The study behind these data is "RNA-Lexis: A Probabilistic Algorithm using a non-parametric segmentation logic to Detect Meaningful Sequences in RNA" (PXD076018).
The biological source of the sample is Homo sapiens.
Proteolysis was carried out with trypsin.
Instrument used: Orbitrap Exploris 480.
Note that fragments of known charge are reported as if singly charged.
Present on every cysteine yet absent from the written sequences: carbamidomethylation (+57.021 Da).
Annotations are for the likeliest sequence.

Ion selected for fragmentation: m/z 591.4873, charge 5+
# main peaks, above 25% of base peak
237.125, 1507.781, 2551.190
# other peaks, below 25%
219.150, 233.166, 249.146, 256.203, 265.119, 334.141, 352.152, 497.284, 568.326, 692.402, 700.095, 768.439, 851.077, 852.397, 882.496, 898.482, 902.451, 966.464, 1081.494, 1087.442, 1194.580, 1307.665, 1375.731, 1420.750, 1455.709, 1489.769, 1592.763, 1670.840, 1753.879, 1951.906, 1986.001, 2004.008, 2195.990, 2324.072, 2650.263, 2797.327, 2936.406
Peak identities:
2551.190: y21
2797.327: y23
2650.263: y22
851.077: y21 3+
2324.072: y18
1951.906: y15
2195.990: y17
1455.709: y11
1592.763: y12
852.397: y13-H2O 2+
Assignment: [+43.0058]-IFVGGIKEDTEEHHLRDYFEQYGK, 0.30 or IFVGGIK[+43.0058]EDTEEHHLRDYFEQYGK, 0.05
The fragments leave the site open.
Neutral mass: 2952.400 Da